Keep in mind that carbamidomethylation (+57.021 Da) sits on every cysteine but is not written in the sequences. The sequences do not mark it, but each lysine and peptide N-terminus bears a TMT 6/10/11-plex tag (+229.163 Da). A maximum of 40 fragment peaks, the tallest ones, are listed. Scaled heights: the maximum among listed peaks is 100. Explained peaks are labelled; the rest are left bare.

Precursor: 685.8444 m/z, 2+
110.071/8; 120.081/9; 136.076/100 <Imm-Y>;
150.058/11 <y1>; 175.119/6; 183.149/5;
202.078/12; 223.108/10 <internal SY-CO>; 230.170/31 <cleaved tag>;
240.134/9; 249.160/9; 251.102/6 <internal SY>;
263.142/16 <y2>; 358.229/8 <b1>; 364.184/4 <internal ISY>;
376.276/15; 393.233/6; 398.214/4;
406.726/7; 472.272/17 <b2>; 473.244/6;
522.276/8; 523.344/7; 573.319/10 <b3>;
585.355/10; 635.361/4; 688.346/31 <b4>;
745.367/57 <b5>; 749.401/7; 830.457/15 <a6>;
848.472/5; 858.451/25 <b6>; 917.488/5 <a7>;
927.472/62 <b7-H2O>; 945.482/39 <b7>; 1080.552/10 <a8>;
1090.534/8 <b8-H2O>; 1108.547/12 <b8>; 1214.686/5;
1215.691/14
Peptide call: QNTDGISYLM (0.99)
Molecular formula: C56[13C]4H96N13[15N]O20S; Calculated monoisotopic mass: 1369.6751 Da; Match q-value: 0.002; Measured neutral mass: 1369.674 Da; Cleavage: one end was not made by the enzyme

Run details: Derived from Chryseobacterium sp. P567. Sample conditions: strain: WX1; material: cells; time: 24 h; medium: doxycycline degradation medium. The proteins were cleaved with trypsin. Instrument: Orbitrap Exploris 480 (fragmentation by HCD).